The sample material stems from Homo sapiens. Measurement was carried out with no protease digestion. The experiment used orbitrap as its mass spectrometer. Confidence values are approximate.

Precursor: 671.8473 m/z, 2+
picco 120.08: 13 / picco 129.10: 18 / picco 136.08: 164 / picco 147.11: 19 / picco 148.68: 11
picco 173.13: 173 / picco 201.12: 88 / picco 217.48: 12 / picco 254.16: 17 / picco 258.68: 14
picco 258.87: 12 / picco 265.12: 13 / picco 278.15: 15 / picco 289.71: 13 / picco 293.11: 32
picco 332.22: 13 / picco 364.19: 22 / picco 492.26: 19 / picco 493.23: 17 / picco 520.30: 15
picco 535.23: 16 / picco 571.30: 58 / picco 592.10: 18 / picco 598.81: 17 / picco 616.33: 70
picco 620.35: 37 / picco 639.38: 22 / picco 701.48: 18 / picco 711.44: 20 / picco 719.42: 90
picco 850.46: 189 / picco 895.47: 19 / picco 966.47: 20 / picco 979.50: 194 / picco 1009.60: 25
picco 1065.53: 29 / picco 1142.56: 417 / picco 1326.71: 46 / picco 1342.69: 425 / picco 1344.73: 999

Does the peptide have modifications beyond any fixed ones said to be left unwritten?
None to report.

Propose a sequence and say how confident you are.
1) SLYEMVSRVMK | confident, 99%

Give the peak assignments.
* 147.11 = y1
* 278.15 = y2
* 620.35 = y5
* 719.42 = y6
* 850.46 = y7
* 979.50 = y8
* 1142.56 = y9
* 201.12 = b2
* 364.19 = b3
* 493.23 = b4
* 966.47 = b8
* 1065.53 = b9
* 129.10 = y1-H2O
* 173.13 = a2
* 1342.69 = parent
* 265.12 = internal YE-CO
* 293.11 = internal YE
* 136.08 = imm. Y

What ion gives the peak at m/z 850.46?
m/z 850.46 corresponds to y7, i.e. the last 7 residues (MVSRVMK), charge 1+.